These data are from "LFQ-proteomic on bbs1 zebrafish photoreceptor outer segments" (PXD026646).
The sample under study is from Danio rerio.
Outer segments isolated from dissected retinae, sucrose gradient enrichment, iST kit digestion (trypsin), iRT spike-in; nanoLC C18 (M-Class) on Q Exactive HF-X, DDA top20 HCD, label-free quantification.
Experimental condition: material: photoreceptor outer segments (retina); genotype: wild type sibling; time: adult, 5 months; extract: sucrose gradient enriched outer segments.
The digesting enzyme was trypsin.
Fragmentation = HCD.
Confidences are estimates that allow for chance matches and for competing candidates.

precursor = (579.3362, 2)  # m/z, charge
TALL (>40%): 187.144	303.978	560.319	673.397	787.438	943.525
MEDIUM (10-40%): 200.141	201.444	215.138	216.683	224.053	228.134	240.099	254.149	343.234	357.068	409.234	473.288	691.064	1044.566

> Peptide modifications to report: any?
No reportable modification.

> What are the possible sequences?
  LTGVNISQVAR, very high

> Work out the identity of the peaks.
187.14 -> a2, 215.14 -> b2, 228.13 -> NI internal, 254.15 -> b3-H2O, 473.29 -> y4, 560.32 -> y5, 673.40 -> y6, 787.44 -> y7, 943.53 -> y9, 1044.57 -> y10

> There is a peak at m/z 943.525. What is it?
Ion: y9. m/z: 943.525. Corresponds to the last 9 residues (GVNISQVAR), charge 1+.

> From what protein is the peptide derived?
Flotillin (flot1a, F1QEW4), residues 411 to 421.

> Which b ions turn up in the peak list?
b2.